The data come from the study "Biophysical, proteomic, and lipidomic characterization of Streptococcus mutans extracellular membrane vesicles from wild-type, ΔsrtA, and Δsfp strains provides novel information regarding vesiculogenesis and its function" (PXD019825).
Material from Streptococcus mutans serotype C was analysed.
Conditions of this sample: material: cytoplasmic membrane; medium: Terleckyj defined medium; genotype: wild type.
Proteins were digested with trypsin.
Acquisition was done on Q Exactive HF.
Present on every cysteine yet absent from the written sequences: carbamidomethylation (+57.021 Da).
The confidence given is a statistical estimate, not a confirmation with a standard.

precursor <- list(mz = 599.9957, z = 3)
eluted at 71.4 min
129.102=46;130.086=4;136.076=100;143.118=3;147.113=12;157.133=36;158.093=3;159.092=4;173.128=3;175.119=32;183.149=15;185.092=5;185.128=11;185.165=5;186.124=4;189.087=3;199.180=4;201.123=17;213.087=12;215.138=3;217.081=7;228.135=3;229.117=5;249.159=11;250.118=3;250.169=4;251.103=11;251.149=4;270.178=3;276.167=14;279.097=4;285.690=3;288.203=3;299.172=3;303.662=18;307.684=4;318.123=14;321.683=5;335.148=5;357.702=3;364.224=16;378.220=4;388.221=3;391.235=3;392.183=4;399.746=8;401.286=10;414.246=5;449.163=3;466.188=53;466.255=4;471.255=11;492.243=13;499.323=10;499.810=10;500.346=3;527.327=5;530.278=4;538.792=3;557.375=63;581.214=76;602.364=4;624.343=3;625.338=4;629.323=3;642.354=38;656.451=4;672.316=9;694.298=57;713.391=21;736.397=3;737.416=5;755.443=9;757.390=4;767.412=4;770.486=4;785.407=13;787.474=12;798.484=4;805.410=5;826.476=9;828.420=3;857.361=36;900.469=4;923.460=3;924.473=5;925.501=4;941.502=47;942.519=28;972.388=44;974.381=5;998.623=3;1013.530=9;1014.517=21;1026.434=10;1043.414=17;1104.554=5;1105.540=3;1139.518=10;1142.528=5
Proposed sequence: KQ(deam)LDEGIAGDNVGVLLR - fairly high
Elemental formula: C77H132N22O27; Theoretical neutral mass: 1796.9632 Da; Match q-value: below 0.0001; Protein match: Elongation factor Tu (tuf, P72483)
Fragment ions: y1-NH3 = 158.093, y1 = 175.119, y2 = 288.203, y3 = 401.286, y4 = 500.346, y5 = 557.375, y6 = 656.451, b6 = 672.316, y7 = 770.486, b7 = 785.407, y9-NH3 = 925.501, y9 = 942.519, b11 = 1142.528